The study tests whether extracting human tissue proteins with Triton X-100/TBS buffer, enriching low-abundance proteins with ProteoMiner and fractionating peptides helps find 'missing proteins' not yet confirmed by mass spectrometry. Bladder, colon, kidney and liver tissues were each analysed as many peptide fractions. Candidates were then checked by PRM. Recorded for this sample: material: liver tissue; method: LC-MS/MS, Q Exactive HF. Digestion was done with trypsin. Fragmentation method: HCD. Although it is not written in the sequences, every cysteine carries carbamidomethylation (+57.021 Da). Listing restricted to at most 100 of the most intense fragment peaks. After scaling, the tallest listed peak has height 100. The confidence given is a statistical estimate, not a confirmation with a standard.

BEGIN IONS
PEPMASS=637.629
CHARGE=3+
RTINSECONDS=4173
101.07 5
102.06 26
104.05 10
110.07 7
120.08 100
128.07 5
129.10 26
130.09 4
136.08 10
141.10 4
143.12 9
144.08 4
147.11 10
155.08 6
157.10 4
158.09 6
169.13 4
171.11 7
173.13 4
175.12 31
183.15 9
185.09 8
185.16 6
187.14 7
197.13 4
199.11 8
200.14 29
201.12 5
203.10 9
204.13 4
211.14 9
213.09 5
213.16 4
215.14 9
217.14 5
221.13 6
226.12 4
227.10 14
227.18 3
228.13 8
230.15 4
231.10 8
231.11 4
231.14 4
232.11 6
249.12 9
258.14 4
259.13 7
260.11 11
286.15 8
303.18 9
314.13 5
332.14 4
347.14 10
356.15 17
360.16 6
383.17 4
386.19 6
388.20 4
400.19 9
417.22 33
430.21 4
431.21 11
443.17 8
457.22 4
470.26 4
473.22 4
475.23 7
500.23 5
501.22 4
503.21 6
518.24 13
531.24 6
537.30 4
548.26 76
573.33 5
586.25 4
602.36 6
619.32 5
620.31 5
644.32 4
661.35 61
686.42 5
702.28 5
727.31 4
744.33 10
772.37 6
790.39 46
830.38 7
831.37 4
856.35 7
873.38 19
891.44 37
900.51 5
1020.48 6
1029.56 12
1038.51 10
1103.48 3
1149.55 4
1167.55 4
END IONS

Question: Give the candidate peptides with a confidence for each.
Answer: [Carbamyl]-KCVSPEEFTEIMNQR
Probability correct: 0.99
Could also be: none

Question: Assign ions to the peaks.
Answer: 175.12: y1; 303.18: y2; 417.22: y3; 548.26: y4; 661.35: y5; 790.39: y6; 891.44: y7; 1038.51: y8; 1167.55: y9; 332.14: b2; 431.21: b3; 518.24: b4; 744.33: b6; 873.38: b7; 158.09: y1-NH3; 286.15: y2-NH3; 400.19: y3-NH3; 531.24: y4-NH3; 644.32: y5-NH3; 772.37: y6-H2O; 1149.55: y9-H2O; 500.23: b4-H2O; 501.22: b4-NH3; 727.31: b6-NH3; 856.35: b7-NH3; 1103.48: b9-H2O; 157.10: internal SP-CO; 185.09: internal SP; 199.11: internal PE-CO; 203.10: internal TE-CO; 213.09: internal TE-H2O; 221.13: internal FT-CO; 227.10: internal PE; 231.10: internal TE; 231.11: internal FT-H2O; 232.11: internal CV-CO; 249.12: internal FT; 260.11: internal CV; 314.13: internal SPE; 347.14: internal CVS; 356.15: internal PEE; 443.17: internal SPEE; 503.21: internal PEEF; 101.07: Q immonium; 102.06: E immonium; 104.05: M immonium; 120.08: F immonium

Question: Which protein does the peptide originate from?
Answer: Hydroxymethylglutaryl-CoA synthase, mitochondrial (HMGCS2, P54868), residues 453 to 467.

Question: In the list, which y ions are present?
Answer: y1, y2, y3, y4, y5, y6, y7, y8 and y9.

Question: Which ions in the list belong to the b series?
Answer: b2, b3, b4, b6 and b7.

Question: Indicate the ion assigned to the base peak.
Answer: The ion F immonium accounts for m/z 120.08: the immonium ion of phenylalanine.